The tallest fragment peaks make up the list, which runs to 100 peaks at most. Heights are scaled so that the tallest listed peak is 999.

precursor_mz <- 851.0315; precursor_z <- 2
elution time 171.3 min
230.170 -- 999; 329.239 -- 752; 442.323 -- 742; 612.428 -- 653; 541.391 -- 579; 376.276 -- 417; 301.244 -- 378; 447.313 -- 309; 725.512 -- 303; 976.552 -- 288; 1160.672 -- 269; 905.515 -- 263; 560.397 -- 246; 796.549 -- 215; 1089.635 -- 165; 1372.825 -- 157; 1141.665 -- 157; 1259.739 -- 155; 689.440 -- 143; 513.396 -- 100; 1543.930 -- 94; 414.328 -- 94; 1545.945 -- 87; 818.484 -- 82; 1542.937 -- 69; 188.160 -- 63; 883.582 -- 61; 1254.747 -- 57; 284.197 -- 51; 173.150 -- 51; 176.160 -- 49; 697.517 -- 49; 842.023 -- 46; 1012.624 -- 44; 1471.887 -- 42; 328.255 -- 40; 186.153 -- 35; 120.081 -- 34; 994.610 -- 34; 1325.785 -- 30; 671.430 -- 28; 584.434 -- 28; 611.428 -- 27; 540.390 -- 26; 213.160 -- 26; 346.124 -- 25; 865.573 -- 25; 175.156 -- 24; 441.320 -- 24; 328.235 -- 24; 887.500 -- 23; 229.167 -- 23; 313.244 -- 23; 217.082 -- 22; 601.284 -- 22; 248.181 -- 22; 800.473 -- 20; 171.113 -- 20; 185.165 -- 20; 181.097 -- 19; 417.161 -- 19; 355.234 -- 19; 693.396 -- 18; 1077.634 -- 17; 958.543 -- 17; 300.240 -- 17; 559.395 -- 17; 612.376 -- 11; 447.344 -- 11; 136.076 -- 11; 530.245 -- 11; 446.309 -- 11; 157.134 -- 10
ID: [TMT6plex]-VLVALASEELAK[TMT6plex]
Certainty: 0.99
Other contenders: none
Precursor error: -0.3 ppm | Explained intensity: 90% | Backbone bonds with an ion: 11 of 11 | Precursor neutral mass: 1700.048 Da | Order taken from the database: none
Fragment matches: int VA (171.11), int LV-CO (185.17), int LV (213.16), int SE (217.08), intact tag (230.17), int LVA (284.20), a1 (301.24), b1 (329.24), int SEE (346.12), int VALA (355.23), y1 (376.28), a2 (414.33), int ASEE (417.16), b2 (442.32), y2 (447.31), a3 (513.40), b3 (541.39), y3 (560.40), a4 (584.43), b4 (612.43), y4-H2O (671.43), y4 (689.44), a5 (697.52), b5 (725.51), b6 (796.55), y5-H2O (800.47), y5 (818.48), p-H2O++ (842.02), b7-H2O (865.57), b7 (883.58), y6-H2O (887.50), y6 (905.52), y7-H2O (958.54), y7 (976.55), b8-H2O (994.61), b8 (1012.62), y8 (1089.64), b9 (1141.67), y9 (1160.67), b10 (1254.75), y10 (1259.74), b11 (1325.79), y11 (1372.83)

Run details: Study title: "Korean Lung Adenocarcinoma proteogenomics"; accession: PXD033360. The sample analysed here came from Homo sapiens. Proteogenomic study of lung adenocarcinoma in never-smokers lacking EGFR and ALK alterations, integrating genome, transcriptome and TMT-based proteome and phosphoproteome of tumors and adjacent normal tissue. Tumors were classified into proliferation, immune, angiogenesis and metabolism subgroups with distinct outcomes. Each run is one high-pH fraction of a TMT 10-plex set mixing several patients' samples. Sample conditions: material: lung tissue; clinical group: never-smoker lung adenocarcinoma without EGFR or ALK alteration; extract: tryptic peptides, high-pH reversed-phase fraction, global proteome; fraction: 19. Cleaved with trypsin. Data were collected with HCD fragmentation on Q Exactive.